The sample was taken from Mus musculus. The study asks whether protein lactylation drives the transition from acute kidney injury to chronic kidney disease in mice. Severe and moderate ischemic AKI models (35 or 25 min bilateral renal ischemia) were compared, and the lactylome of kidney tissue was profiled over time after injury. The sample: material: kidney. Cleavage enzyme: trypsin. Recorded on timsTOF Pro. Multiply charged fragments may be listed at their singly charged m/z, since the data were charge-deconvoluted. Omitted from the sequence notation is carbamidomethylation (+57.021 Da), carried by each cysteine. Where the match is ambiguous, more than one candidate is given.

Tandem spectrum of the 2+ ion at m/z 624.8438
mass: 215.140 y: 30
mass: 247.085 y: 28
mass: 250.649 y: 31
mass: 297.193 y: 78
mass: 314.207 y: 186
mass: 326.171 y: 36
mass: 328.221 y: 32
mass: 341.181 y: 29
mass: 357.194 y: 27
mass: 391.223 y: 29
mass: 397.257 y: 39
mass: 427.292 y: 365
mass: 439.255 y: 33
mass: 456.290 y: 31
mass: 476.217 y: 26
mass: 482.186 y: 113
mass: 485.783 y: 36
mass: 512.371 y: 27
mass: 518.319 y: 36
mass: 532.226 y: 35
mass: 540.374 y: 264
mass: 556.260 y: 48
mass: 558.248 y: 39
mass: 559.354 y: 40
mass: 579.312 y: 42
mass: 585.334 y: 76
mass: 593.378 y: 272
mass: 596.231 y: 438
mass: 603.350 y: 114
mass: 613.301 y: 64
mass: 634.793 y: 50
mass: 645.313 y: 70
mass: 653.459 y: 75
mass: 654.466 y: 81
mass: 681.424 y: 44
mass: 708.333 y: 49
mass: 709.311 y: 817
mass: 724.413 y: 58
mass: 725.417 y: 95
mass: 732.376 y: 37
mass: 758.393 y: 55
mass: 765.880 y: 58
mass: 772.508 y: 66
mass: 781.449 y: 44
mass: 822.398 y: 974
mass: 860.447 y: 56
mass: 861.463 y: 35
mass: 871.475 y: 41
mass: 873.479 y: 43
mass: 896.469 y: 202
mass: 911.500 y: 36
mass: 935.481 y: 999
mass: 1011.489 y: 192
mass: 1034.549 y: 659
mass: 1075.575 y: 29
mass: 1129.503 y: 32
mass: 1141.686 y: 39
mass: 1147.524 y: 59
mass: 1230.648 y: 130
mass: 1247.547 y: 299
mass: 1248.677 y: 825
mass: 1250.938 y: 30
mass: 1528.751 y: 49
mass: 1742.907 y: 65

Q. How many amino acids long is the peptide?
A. Peptide length = 10 residues.

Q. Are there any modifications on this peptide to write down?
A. Yes (oxidation on M9).

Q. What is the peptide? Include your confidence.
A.
* TLVIILNCM(+15.99)R (confident)

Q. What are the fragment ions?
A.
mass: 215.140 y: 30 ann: b2
mass: 247.085 y: 28 ann: ?
mass: 250.649 y: 31 ann: ?
mass: 297.193 y: 78 ann: ?
mass: 314.207 y: 186 ann: b3
mass: 326.171 y: 36 ann: ?
mass: 328.221 y: 32 ann: ?
mass: 341.181 y: 29 ann: ?
mass: 357.194 y: 27 ann: ?
mass: 391.223 y: 29 ann: ?
mass: 397.257 y: 39 ann: ?
mass: 427.292 y: 365 ann: b4
mass: 439.255 y: 33 ann: ?
mass: 456.290 y: 31 ann: ?
mass: 476.217 y: 26 ann: ?
mass: 482.186 y: 113 ann: y3
mass: 485.783 y: 36 ann: ?
mass: 512.371 y: 27 ann: ?
mass: 518.319 y: 36 ann: ?
mass: 532.226 y: 35 ann: y4-CH4SO
mass: 540.374 y: 264 ann: b5
mass: 556.260 y: 48 ann: ?
mass: 558.248 y: 39 ann: ?
mass: 559.354 y: 40 ann: ?
mass: 579.312 y: 42 ann: ?
mass: 585.334 y: 76 ann: ?
mass: 593.378 y: 272 ann: ?
mass: 596.231 y: 438 ann: y4
mass: 603.350 y: 114 ann: ?
mass: 613.301 y: 64 ann: ?
mass: 634.793 y: 50 ann: ?
mass: 645.313 y: 70 ann: y5-CH4SO
mass: 653.459 y: 75 ann: b6
mass: 654.466 y: 81 ann: ?
mass: 681.424 y: 44 ann: ?
mass: 708.333 y: 49 ann: ?
mass: 709.311 y: 817 ann: y5
mass: 724.413 y: 58 ann: ?
mass: 725.417 y: 95 ann: ?
mass: 732.376 y: 37 ann: ?
mass: 758.393 y: 55 ann: y6-CH4SO
mass: 765.880 y: 58 ann: ?
mass: 772.508 y: 66 ann: ?
mass: 781.449 y: 44 ann: ?
mass: 822.398 y: 974 ann: y6
mass: 860.447 y: 56 ann: ?
mass: 861.463 y: 35 ann: ?
mass: 871.475 y: 41 ann: ?
mass: 873.479 y: 43 ann: ?
mass: 896.469 y: 202 ann: ?
mass: 911.500 y: 36 ann: ?
mass: 935.481 y: 999 ann: y7
mass: 1011.489 y: 192 ann: ?
mass: 1034.549 y: 659 ann: y8
mass: 1075.575 y: 29 ann: ?
mass: 1129.503 y: 32 ann: ?
mass: 1141.686 y: 39 ann: ?
mass: 1147.524 y: 59 ann: ?
mass: 1230.648 y: 130 ann: ?
mass: 1247.547 y: 299 ann: ?
mass: 1248.677 y: 825 ann: prec
mass: 1250.938 y: 30 ann: ?
mass: 1528.751 y: 49 ann: ?
mass: 1742.907 y: 65 ann: ?

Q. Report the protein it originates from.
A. Sterile alpha motif domain-containing protein 9-like (Samd9l, Q69Z37), residues 823 to 832.